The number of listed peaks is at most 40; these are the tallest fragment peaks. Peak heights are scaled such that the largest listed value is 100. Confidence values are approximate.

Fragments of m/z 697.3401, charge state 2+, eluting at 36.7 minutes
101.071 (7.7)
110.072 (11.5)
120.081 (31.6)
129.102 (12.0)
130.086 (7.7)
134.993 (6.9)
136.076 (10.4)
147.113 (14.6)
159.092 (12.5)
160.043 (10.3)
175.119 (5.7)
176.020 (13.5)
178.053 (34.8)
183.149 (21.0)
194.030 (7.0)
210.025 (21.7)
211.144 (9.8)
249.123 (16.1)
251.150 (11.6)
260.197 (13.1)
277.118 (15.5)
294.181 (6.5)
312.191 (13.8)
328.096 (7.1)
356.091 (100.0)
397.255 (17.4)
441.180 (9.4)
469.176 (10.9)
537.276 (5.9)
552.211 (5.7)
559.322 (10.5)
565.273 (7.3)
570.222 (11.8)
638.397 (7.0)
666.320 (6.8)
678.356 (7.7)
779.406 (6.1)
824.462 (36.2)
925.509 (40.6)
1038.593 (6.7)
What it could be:
1) C(pyrocam)DPLTGEQLHLK (confidence 0.70)
Precursor neutral mass: 1392.666 Da
Matched peaks:
356.091  b3
925.509  y8
824.462  y7
183.149  int PL-CO
397.255  y3
147.113  y1
312.191  int PLT
260.197  y2
129.102  y1-H2O
570.222  b5
251.150  int LH
110.072  Imm-H
469.176  b4
559.322  y10-H2O²⁺
211.144  int PL
441.180  a4
101.071  Imm-Q
130.086  y1-NH3
328.096  a3
638.397  y5
1038.593  y9
294.181  int PLT-H2O
552.211  b5-H2O

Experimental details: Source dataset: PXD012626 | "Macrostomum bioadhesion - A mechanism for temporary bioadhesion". organism=Macrostomum lignano. Sample conditions: strain: DV1; material: adhesive footprints. The protease here was trypsin. The instrument in this experiment was Q Exactive; ions were fragmented by HCD.